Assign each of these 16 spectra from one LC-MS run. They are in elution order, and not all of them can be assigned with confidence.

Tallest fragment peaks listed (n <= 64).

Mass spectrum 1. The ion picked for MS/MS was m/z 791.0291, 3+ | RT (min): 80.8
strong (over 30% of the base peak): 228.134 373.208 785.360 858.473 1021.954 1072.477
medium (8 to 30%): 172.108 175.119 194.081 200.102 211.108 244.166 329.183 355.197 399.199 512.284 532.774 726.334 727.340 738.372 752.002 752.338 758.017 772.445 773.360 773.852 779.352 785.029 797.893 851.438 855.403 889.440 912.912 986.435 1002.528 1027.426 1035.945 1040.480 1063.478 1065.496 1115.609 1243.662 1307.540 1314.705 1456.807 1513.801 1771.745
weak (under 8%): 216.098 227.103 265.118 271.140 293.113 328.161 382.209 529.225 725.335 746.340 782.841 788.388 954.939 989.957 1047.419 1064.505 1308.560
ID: unidentified
Neutral mass: 2370.065 Da

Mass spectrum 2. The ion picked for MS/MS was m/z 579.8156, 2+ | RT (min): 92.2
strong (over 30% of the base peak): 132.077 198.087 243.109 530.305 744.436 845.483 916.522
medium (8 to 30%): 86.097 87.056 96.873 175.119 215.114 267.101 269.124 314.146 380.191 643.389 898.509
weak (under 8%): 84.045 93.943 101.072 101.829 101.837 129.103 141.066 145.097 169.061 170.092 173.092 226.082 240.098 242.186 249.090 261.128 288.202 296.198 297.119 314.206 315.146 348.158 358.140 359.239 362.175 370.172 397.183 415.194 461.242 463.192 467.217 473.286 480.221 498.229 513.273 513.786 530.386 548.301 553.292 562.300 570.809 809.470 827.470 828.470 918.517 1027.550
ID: (+57.02)-GQATTLGNALR - 0.70 or anything else - 0.30
Neutral mass: 1157.617 Da
Matched peaks:
  175.119 y1+
  288.202 y2+
  359.239 y3+
  473.286 y4+
  530.305 y5+
  643.389 y6+
  744.436 y7+
  845.483 y8+
  916.522 y9+
  243.109 b2+
  314.146 b3+
  415.194 b4+
  513.273 y5-NH3+
  827.470 y8-H2O+
  898.509 y9-H2O+
  1027.550 y10-NH3+
  513.786 y10-H2O++
  226.082 b2-NH3+
  297.119 b3-NH3+
  397.183 b4-H2O+
  498.229 b5-H2O+
  87.056 a1+
  215.114 a2+
  570.809 precursor-H2O++
  145.097 internal AT-CO
  173.092 internal AT
  84.045 Q-NH3 immonium
  86.097 L/I immonium
  101.072 Q immonium

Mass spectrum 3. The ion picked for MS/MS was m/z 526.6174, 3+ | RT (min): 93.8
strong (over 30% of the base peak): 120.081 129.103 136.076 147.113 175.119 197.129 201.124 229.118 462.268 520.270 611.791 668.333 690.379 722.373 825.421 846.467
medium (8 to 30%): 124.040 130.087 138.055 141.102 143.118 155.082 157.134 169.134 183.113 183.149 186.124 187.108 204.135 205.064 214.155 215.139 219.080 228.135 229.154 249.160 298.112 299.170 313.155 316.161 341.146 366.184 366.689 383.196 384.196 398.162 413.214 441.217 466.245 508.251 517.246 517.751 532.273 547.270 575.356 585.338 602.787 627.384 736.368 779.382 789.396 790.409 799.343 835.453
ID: K(+57.02)LASQM(+15.99)GVDLSTVR - 0.40 or (+57.02)-KLASQM(+15.99)GVDLSTVR - 0.20 or anything else - 0.40
Localization is not certain.
Neutral mass: 1576.830 Da
Matched peaks for the leading candidate:
  175.119 y1+
  462.268 y4+
  575.356 y5+
  690.379 y6+
  846.467 y8+
  585.338 b5+
  366.689 b6++
  789.396 b7+
  141.102 b2-H2O++

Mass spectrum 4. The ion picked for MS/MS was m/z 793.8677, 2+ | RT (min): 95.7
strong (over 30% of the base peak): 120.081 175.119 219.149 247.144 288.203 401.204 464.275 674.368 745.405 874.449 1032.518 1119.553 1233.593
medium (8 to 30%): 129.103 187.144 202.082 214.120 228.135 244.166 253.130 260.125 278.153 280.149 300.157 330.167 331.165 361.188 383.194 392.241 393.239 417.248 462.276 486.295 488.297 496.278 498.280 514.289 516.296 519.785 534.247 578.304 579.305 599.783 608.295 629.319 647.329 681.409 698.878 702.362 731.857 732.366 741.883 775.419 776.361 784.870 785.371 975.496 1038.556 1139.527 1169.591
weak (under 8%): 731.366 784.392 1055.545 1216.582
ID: FVNSGTEAC(+57.02)M(+31.99)AVLR - 0.35 or anything else - 0.65
Neutral mass: 1585.721 Da
Matched peaks:
  175.119 y1+
  288.203 y2+
  1139.527 y10+
  247.144 b2+
  361.188 b3+
  219.149 a2+
  784.870 precursor-H2O++
  120.081 F immonium
  785.371 precursor-H2O++ isotope

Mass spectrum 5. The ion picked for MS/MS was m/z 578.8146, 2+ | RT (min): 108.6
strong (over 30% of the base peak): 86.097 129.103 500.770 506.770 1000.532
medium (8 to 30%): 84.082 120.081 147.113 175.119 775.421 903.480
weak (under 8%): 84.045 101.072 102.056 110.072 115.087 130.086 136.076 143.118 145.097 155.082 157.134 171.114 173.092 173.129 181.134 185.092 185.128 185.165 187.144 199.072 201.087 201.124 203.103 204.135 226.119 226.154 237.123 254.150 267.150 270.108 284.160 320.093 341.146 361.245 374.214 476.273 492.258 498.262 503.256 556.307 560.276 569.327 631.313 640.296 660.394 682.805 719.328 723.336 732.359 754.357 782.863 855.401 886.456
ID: (+57.02)-VPQDALDTIK - 0.90
Neutral mass: 1155.615 Da
Matched peaks:
  147.113 y1+
  361.245 y3+
  476.273 y4+
  660.394 y6+
  775.421 y7+
  903.480 y8+
  1000.532 y9+
  500.770 y9++
  254.150 b2+
  130.086 y1-NH3+
  886.456 y8-NH3+
  492.258 y9-NH3++
  129.103 a1+
  226.154 a2+
  157.134 internal AL-CO
  185.128 internal AL
  226.119 internal PQ
  341.146 internal PQD
  640.296 internal PQDALD
  84.045 Q-NH3 immonium
  84.082 K-NH3 immonium
  86.097 L/I immonium
  101.072 Q immonium

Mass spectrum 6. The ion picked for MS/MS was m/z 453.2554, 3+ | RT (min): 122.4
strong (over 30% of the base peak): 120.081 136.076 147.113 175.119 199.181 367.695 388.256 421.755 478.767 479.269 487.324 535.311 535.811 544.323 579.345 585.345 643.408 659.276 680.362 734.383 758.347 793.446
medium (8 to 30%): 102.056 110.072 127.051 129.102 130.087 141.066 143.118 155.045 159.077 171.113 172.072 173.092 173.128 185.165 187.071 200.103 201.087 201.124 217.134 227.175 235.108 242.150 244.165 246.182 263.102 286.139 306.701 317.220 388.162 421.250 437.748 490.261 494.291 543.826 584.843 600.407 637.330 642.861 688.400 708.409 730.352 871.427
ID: YAH(+15.99)VGDVIVAAVK - 0.90
Neutral mass: 1356.744 Da
Matched peaks:
  147.113 y1+
  246.182 y2+
  317.220 y3+
  388.256 y4+
  487.324 y5+
  244.165 y5++
  600.407 y6+
  235.108 b2+
  388.162 b3+
  659.276 b6+
  758.347 b7+
  871.427 b8+
  129.102 y1-H2O+
  130.087 y1-NH3+
  730.352 a7+
  242.150 internal VAA
  110.072 H immonium
  136.076 Y immonium

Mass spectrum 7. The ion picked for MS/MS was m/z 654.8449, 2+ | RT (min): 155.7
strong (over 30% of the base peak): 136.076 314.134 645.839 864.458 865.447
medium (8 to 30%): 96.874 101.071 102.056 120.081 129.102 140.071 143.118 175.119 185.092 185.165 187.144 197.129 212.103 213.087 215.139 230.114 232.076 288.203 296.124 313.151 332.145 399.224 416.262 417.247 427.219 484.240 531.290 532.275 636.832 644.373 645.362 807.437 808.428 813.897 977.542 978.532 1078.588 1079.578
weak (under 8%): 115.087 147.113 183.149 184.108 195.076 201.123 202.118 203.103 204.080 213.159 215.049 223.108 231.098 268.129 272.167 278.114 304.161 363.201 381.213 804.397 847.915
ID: QTTLGYIDQ(+0.98)LR - 0.60 or Q(+0.98)TTLGYIDQLR - 0.30
Localization is not certain.
Neutral mass: 1307.675 Da
Matched peaks for the leading candidate:
  175.119 y1+
  288.203 y2+
  417.247 y3+
  532.275 y4+
  645.362 y5+
  808.428 y6+
  865.447 y7+
  978.532 y8+
  1079.578 y9+
  230.114 b2+
  531.290 y9-H2O++
  212.103 b2-H2O+
  213.087 b2-NH3+
  313.151 b3-H2O+
  314.134 b3-NH3+
  427.219 b4-NH3+
  484.240 b5-NH3+
  101.071 a1+
  202.118 a2+
  645.839 precursor-H2O++
  185.092 internal TT-H2O
  187.144 internal TL-CO
  197.129 internal TL-H2O
  203.103 internal TT
  215.139 internal TL
  136.076 Y immonium

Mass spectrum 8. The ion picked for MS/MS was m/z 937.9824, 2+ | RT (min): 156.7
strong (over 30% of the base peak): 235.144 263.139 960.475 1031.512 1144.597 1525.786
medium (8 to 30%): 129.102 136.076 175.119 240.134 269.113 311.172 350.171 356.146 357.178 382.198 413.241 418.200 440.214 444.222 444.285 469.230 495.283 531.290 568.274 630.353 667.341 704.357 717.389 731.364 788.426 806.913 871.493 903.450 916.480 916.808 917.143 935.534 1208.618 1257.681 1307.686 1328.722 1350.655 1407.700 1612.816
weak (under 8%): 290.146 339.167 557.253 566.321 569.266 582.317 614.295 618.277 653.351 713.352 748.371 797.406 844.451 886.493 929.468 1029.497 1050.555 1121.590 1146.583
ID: (+26.02)-VNAEQVSSYGALADPSLK - 0.85 or anything else - 0.15
Neutral mass: 1873.950 Da
Matched peaks:
  444.285 y4+
  630.353 y6+
  871.493 y9+
  1121.590 y11+
  1208.618 y12+
  1307.686 y13+
  240.134 b2+
  311.172 b3+
  440.214 b4+
  568.274 b5+
  667.341 b6+
  129.102 y1-H2O+
  929.468 precursor-NH3++
  136.076 Y immonium

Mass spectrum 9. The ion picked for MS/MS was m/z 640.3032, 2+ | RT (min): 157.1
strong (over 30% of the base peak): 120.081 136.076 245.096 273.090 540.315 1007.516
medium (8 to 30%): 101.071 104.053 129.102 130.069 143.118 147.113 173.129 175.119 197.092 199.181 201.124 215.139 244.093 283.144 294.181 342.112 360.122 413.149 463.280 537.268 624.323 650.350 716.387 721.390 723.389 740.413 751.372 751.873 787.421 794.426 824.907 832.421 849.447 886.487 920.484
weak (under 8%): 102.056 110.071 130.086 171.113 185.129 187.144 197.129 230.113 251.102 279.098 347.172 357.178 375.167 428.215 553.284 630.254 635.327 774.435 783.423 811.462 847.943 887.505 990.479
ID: (+26.02)-DMSAQALNEFK - 0.85 or anything else - 0.15
Neutral mass: 1278.592 Da
Matched peaks:
  147.113 y1+
  294.181 y2+
  537.268 y4+
  650.350 y5+
  721.390 y6+
  849.447 y7+
  920.484 y8+
  1007.516 y9+
  273.090 b2+
  360.122 b3+
  630.254 b6+
  129.102 y1-H2O+
  130.086 y1-NH3+
  832.421 y7-NH3+
  342.112 b3-H2O+
  413.149 b4-H2O+
  245.096 a2+
  357.178 internal LNE
  428.215 internal ALNE
  101.071 Q immonium
  102.056 E immonium
  104.053 M immonium
  120.081 F immonium

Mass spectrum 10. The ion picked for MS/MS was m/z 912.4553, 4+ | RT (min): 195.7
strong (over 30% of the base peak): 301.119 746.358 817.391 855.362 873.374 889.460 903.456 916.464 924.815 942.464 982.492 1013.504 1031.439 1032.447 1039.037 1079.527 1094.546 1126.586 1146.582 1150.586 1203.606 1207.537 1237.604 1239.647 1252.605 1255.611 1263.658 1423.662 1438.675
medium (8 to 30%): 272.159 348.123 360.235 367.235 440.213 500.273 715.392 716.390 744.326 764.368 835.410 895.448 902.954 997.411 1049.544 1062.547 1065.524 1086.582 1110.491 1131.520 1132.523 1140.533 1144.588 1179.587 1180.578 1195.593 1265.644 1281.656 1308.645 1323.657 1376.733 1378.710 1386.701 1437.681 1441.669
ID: ELEGGC(+57.02)QVPIGVNSQINNEELTLTGM(+15.99)VASLDGKR via the M+2 peak - 0.90
Neutral mass: 3645.792 Da (M+2 peak)
Matched peaks:
  360.235 y3+
  1049.544 y10+
  1150.586 y11+
  1263.658 y12+
  982.492 y18++
  1039.037 y19++
  1146.582 y21++
  1203.606 y22++
  1281.656 y24++
  1386.701 y26++
  924.815 y26+++
  873.374 b8+
  1140.533 b11+
  916.464 y17-H2O++
  1094.546 y20-NH3++
  855.362 b8-H2O+
  1065.524 b10-H2O+
  1423.662 b14-NH3+
  272.159 internal LTG
  367.235 internal VPIG

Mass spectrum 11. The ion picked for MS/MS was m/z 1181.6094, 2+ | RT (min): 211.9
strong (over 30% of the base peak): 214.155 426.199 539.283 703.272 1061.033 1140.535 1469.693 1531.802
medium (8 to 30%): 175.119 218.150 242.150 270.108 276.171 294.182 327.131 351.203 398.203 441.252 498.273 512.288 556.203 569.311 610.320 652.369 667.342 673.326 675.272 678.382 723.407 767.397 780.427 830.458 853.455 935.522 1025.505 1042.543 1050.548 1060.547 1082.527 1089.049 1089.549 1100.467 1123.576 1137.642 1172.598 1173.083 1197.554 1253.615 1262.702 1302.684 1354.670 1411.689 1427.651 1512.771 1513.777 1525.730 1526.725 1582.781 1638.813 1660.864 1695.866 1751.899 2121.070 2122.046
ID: YDYNFKPGDIVN(+0.98)GTVFALEAK - 0.60 or anything else - 0.40
Neutral mass: 2361.204 Da
Matched peaks:
  218.150 y2+
  678.382 y6+
  935.522 y9+
  1050.548 y10+
  1262.702 y12+
  1531.802 y15+
  830.458 y16++
  1042.543 y19++
  556.203 b4+
  703.272 b5+
  1100.467 b9+
  1427.651 b12+
  1513.777 y15-H2O+
  1173.083 precursor-NH3++
  270.108 internal PGD
  398.203 internal KPGD

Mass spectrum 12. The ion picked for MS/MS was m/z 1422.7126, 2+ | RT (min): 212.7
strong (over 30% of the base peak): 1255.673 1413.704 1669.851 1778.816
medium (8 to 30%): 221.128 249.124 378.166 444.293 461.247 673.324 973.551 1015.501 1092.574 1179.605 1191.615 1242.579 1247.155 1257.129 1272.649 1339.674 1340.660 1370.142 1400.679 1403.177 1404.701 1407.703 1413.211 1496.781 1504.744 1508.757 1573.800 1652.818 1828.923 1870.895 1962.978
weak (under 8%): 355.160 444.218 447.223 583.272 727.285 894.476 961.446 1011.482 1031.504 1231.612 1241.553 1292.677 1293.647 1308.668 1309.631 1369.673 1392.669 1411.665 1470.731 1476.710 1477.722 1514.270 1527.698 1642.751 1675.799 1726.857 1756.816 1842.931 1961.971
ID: SMDQVNALRPLNPSESMPFVGEVLGR via the M+1 peak - 0.90
Neutral mass: 2843.411 Da (M+1 peak)
Matched peaks:
  444.293 y4+
  973.551 y9+
  1191.615 y11+
  1407.703 y13+
  1504.744 y14+
  1828.923 y17+
  1255.673 y23++
  1015.501 b9+
  1339.674 b12+
  1652.818 b15+
  1870.895 b17+
  1247.155 y23-NH3++
  1369.673 y25-H2O++
  1413.211 precursor-H2O++
  1413.704 precursor-NH3++

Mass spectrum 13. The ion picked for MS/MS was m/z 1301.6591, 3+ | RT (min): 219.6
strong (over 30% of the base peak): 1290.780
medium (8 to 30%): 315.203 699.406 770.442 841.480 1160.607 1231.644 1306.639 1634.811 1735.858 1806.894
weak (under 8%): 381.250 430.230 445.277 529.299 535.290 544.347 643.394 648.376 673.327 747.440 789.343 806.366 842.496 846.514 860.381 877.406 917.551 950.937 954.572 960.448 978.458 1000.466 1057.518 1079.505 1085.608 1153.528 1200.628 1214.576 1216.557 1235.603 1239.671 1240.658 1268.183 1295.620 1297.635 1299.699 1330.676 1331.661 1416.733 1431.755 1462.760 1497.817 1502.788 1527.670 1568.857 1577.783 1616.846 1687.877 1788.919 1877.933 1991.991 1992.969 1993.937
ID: NM(+15.99)ILGQHC(+57.02)FVNPSDSLAVLTANATVAPAYADGLAGVAR via the M+2 peak - 0.85 or anything else - 0.15
Neutral mass: 3901.955 Da (M+2 peak)
Matched peaks:
  643.394 y7+
  1160.607 y12+
  1231.644 y13+
  1431.755 y15+
  1502.788 y16+
  1616.846 y17+
  1687.877 y18+
  1788.919 y19+
  673.327 b6+
  1216.557 b10+
  950.937 b17++
  1000.466 b18++
  1235.603 b23++
  806.366 b14-H2O++

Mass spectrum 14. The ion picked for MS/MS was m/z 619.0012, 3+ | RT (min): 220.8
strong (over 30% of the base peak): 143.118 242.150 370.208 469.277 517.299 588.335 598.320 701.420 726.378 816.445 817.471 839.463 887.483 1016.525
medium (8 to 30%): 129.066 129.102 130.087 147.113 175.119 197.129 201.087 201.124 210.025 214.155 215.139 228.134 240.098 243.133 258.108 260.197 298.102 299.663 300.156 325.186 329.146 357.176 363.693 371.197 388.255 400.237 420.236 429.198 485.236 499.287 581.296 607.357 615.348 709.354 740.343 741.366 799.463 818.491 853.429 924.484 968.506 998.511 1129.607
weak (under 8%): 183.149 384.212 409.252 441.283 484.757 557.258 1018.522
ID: (+57.02)-LAQVEQLEADLAEQLK - 0.60 or anything else - 0.40
Neutral mass: 1853.982 Da
Matched peaks:
  147.113 y1+
  260.197 y2+
  388.255 y3+
  517.299 y4+
  588.335 y5+
  701.420 y6+
  816.445 y7+
  887.483 y8+
  1016.525 y9+
  1129.607 y10+
  242.150 b2+
  370.208 b3+
  469.277 b4+
  598.320 b5+
  726.378 b6+
  839.463 b7+
  968.506 b8+
  129.102 y1-H2O+
  130.087 y1-NH3+
  499.287 y4-H2O+
  998.511 y9-H2O+
  581.296 b5-NH3+
  709.354 b6-NH3+
  143.118 a1+
  214.155 a2+
  441.283 a4+
  201.087 internal EA
  215.139 internal LE-CO
  228.134 internal QV
  240.098 internal EQ-H2O
  243.133 internal LE
  258.108 internal EQ
  300.156 internal ADL
  329.146 internal AEQ
  357.176 internal QVE
  429.198 internal LEAD
  485.236 internal QVEQ

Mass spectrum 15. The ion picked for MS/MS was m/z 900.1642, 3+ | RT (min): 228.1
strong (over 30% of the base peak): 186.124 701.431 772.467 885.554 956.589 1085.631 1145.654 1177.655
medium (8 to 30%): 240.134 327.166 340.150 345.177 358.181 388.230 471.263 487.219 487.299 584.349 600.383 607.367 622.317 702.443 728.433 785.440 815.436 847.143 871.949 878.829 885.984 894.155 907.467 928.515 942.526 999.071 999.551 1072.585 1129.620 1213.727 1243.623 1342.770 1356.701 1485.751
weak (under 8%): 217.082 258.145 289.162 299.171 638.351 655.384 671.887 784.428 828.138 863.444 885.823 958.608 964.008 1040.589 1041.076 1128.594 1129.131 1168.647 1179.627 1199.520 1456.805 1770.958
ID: TGK(+58.01)PLM(+15.99)IIAEDIEKEALATLVVNR - 0.60 or anything else - 0.40
Neutral mass: 2697.471 Da
Matched peaks:
  289.162 y2+
  388.230 y3+
  487.299 y4+
  600.383 y5+
  701.431 y6+
  772.467 y7+
  885.554 y8+
  956.589 y9+
  1085.631 y10+
  1213.727 y11+
  607.367 y11++
  1342.770 y12+
  671.887 y12++
  728.433 y13++
  1770.958 y16+
  885.984 y16++
  942.526 y17++
  999.071 y18++
  1072.585 y19++
  1129.131 y20++
  1177.655 y21++
  785.440 y21+++
  345.177 b3+
  815.436 b7+
  928.515 b8+
  999.551 b9+
  1128.594 b10+
  1243.623 b11+
  622.317 b11++
  1356.701 b12+
  1485.751 b13+
  871.949 b15++
  907.467 b16++
  964.008 b17++
  1040.589 y19-CH4SO++
  1145.654 y21-CH4SO++
  1168.647 y21-H2O++
  327.166 b3-H2O+
  638.351 b6-CH4SO+
  1179.627 b11-CH4SO+
  878.829 precursor-CH4SO+++
  894.155 precursor-H2O+++
  240.134 internal EK-H2O
  258.145 internal EK
  358.181 internal PLM(+15.99)
  471.263 internal PLM(+15.99)I
  584.349 internal PLM(+15.99)II
  655.384 internal PLM(+15.99)IIA

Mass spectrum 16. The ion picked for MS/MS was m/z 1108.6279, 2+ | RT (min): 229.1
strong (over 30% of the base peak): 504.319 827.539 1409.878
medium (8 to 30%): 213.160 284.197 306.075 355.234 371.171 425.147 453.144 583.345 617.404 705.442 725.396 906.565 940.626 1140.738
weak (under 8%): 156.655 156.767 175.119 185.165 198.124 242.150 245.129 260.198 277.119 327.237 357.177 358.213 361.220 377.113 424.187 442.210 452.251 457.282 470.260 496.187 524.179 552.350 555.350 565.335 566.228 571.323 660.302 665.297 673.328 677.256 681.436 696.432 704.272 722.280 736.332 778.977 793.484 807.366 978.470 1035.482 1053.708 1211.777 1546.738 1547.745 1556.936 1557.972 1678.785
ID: LVAAPGC(+47.98)FPTASLLPLLPFLK - 0.85 or anything else - 0.15
Neutral mass: 2215.241 Da
Matched peaks:
  260.198 y2+
  504.319 y4+
  617.404 y5+
  827.539 y7+
  940.626 y8+
  1053.708 y9+
  1140.738 y10+
  1211.777 y11+
  1409.878 y13+
  705.442 y13++
  1556.936 y14+
  778.977 y14++
  213.160 b2+
  284.197 b3+
  355.234 b4+
  660.302 b7+
  807.366 b8+
  696.432 y13-H2O++
  185.165 a2+
  327.237 a4+
  242.150 internal VAA
  245.129 internal FP
  306.075 internal PGC(+47.98)
  357.177 internal PTAS
  358.213 internal LPF
  377.113 internal APGC(+47.98)
  453.144 internal PGC(+47.98)F
  470.260 internal PTASL
  583.345 internal PTASLL
  681.436 internal PLLPFL

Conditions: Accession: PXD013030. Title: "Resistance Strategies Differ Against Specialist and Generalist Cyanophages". Experimental condition: organism: Synechococcus; treatment: cyanophage infection. Protease for the digest: trypsin. Note that the data were acquired on Q Exactive with HCD fragmentation.